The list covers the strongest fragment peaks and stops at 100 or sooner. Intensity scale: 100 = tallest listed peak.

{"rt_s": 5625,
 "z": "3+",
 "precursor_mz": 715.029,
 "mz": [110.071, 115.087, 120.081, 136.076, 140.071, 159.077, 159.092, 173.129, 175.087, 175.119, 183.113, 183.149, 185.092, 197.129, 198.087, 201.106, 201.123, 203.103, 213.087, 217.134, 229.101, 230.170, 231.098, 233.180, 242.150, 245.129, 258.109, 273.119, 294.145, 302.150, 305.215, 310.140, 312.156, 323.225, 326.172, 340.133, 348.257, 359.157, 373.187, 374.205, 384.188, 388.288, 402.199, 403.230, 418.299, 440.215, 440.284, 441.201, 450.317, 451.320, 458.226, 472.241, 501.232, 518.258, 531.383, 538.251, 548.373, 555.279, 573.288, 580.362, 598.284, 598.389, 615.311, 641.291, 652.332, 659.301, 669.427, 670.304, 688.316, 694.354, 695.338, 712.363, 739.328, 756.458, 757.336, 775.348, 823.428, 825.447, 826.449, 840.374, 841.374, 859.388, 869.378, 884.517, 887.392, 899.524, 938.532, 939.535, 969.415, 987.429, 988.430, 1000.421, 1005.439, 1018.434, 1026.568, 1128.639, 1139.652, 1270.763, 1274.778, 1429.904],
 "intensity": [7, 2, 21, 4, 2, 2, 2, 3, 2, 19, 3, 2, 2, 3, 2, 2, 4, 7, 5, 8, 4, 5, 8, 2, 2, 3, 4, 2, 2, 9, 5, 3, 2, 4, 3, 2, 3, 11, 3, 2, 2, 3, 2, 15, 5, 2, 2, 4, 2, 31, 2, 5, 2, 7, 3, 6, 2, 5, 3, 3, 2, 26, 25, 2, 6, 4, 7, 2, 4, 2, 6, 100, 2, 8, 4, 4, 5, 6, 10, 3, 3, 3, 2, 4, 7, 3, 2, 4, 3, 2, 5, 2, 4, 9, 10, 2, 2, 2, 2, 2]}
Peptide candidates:
1) TEQLTDSTEISLLPPDIDR: 99%
PTMs: none | Elemental formula: C91H151N23O36 | Bonds covered: 14 of 18 | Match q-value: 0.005 | Taxon: Rattus norvegicus | Residues the ladder does not order: T1-E2, T8-E9, I10-S11, I17-D18
Peak annotations:
173.129,int IS-CO
175.119,y1
183.113,int IS-H2O
201.123,int IS
203.103,a2
213.087,b2-H2O
231.098,b2
242.150,int QL
258.109,int EQ
273.119,y2-NH3
310.140,int PPD
326.172,int PDI
359.157,b3
403.230,y3
441.201,int PDID
458.226,int QLTD
472.241,b4
501.232,y4-NH3
518.258,y4
538.251,int PPDID
555.279,b5-H2O
573.288,b5
598.284,y5-NH3
615.311,y5
670.304,b6-H2O
688.316,b6
694.354,y6-H2O
695.338,y6-NH3
712.363,y6
757.336,b7-H2O
775.348,b7
825.447,y7
938.532,y8
987.429,b9-H2O
1005.439,b9

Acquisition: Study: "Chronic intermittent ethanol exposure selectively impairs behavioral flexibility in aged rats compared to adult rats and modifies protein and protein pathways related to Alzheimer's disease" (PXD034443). This one is from Rattus norvegicus. Recorded for this sample: material: hippocampus; time: young adult (8 weeks old at start); tmt mix: ethanol gavage and water gavage rats; fraction: 4. Digested with trypsin. Acquisition was done on Q Exactive HF.